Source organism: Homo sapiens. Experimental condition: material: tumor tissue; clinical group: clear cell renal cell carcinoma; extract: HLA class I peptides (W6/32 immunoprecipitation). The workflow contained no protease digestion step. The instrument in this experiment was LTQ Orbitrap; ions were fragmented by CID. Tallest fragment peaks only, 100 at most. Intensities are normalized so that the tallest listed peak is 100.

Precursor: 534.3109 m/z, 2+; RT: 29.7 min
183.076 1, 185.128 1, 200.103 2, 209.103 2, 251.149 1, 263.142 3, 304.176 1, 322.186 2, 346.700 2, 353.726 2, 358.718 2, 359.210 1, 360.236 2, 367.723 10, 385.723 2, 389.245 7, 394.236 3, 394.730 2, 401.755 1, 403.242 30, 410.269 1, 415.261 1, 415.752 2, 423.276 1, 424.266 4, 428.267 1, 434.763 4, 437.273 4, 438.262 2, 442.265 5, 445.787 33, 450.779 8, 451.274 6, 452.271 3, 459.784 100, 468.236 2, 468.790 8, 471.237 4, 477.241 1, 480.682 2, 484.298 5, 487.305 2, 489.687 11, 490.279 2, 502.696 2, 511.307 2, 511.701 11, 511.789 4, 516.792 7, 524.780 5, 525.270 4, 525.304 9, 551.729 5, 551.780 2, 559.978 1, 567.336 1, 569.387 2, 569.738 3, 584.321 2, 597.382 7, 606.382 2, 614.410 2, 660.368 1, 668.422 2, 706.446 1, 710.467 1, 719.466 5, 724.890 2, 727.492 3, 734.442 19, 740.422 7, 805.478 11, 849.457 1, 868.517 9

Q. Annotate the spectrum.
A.
  263.14 y2
  471.24 y4
  584.32 y5
  740.42 y6
  868.52 y7
  434.76 y7 2+
  200.10 b2
  484.30 b4
  597.38 b5
  734.44 b6
  367.72 b6 2+
  805.48 b7
  403.24 b7 2+
  459.78 b8 2+
  490.28 y8-NH3 2+
  183.08 b2-NH3
  358.72 b6-H2O 2+
  359.21 b6-NH3 2+
  394.24 b7-H2O 2+
  394.73 b7-NH3 2+
  450.78 b8-H2O 2+
  451.27 b8-NH3 2+
  569.39 a5
  706.45 a6
  525.30 parent-H2O 2+
  185.13 internal AL
  209.10 internal HA
  251.15 internal IH
  322.19 internal IHA

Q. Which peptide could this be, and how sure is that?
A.
* AQKRIHALM - 99%